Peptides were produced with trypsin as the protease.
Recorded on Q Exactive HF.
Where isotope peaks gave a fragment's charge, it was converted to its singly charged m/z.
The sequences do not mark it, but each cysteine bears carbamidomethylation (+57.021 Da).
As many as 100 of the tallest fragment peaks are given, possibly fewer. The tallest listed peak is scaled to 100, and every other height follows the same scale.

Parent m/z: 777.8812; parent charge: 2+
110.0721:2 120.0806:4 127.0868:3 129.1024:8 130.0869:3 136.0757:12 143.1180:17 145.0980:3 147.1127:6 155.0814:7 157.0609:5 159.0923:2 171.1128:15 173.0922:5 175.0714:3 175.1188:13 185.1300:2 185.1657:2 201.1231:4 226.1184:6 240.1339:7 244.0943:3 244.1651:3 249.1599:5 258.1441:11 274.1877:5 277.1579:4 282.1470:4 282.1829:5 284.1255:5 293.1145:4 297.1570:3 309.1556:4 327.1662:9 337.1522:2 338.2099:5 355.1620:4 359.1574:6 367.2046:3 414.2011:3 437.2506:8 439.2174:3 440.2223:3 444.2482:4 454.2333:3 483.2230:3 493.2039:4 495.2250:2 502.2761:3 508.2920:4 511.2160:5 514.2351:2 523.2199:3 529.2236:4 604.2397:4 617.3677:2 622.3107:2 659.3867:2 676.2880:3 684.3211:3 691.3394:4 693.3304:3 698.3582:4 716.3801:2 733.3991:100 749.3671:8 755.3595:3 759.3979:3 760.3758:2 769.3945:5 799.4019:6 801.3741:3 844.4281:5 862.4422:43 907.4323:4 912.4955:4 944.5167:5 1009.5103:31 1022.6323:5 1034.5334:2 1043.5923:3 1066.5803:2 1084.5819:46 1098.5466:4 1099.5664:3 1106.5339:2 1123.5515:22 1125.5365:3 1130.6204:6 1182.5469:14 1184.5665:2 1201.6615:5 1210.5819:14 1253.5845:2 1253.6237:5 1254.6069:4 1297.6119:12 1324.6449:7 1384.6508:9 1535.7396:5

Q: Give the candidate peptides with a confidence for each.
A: GLSSSNFEPQAYVR
Reliability: 0.99

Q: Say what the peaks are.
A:
175.12  y1
274.19  y2
437.25  y3
508.29  y4
733.40  y6
862.44  y7
1009.51  y8
1123.55  y9
1210.58  y10
1297.61  y11
1384.65  y12
749.37  y13²⁺
171.11  b2
258.14  b3
844.43  y7-H2O
1106.53  y9-NH3
684.32  y12-NH3²⁺
240.13  b3-H2O
327.17  b4-H2O
414.20  b5-H2O
529.22  b6-NH3
676.29  b7-NH3
143.12  a2
157.06  int. SS-H2O
175.07  int. SS
201.12  int. LS
226.12  int. PQ
297.16  int. PQA
337.15  int. EPQ-H2O
355.16  int. EPQ
120.08  imm. F
136.08  imm. Y